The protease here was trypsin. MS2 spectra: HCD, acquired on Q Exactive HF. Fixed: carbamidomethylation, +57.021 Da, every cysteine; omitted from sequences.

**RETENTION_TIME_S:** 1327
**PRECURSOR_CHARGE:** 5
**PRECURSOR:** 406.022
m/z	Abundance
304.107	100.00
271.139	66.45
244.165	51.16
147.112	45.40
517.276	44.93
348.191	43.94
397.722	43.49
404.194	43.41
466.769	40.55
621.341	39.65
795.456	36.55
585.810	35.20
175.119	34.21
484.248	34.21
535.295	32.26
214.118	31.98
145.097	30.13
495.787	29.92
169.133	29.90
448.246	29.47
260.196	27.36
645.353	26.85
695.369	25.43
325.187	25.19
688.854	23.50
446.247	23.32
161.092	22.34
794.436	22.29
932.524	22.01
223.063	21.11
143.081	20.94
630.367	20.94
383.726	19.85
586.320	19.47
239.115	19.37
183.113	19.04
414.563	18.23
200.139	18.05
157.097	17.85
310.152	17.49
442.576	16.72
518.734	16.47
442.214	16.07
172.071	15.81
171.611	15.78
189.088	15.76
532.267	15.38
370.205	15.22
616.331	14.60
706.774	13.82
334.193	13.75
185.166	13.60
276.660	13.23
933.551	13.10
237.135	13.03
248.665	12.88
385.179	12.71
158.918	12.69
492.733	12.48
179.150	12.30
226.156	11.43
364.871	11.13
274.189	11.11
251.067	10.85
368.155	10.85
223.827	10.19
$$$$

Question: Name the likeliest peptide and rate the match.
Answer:
1. VNGVNISTATHHEAVHVLK	99%

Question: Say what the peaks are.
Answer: 147.112 = y(1), 214.118 = b(2), 248.665 = y(4)++, 260.196 = y(2), 271.139 = b(3), 310.152 = int ATH, 370.205 = b(4), 385.179 = int NGVN, 414.563 = y(11)+++, 448.246 = y(12)+++, 466.769 = y(8)++, 484.248 = b(5), 535.295 = y(9)++, 621.341 = y(11)++, 932.524 = y(8)